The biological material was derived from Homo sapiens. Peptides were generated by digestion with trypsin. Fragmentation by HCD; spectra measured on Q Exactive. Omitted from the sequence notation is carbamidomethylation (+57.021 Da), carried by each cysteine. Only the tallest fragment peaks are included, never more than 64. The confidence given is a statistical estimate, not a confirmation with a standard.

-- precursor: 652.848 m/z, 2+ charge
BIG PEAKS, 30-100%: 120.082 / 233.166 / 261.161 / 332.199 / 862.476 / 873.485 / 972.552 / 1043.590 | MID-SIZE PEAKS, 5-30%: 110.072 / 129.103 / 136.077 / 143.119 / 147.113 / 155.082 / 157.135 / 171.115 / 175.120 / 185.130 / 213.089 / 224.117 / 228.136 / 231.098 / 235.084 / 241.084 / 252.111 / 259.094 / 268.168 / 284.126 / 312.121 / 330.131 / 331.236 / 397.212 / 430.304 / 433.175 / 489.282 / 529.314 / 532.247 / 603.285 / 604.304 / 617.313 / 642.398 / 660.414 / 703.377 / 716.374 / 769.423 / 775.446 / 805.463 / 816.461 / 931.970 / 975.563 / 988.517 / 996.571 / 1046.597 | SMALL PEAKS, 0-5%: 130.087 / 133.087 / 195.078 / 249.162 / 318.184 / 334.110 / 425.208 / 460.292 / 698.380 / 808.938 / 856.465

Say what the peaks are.
147.113 [y1], 331.236 [y3], 430.304 [y4], 660.414 [y6], 775.446 [y7], 862.476 [y8], 975.563 [y9], 1046.597 [y10], 259.094 [b2], 330.131 [b3], 129.103 [y1-18], 130.087 [y1-17], 241.084 [b2-18], 312.121 [b3-18], 425.208 [b4-18], 231.098 [a2], 334.110 [internal SN[Deamidated]M], 433.175 [internal SN[Deamidated]MV]

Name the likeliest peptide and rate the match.
EEAISN[Deamidated]MVVALK
Confidence in the match: 0.99

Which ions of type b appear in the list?
b2 and b3.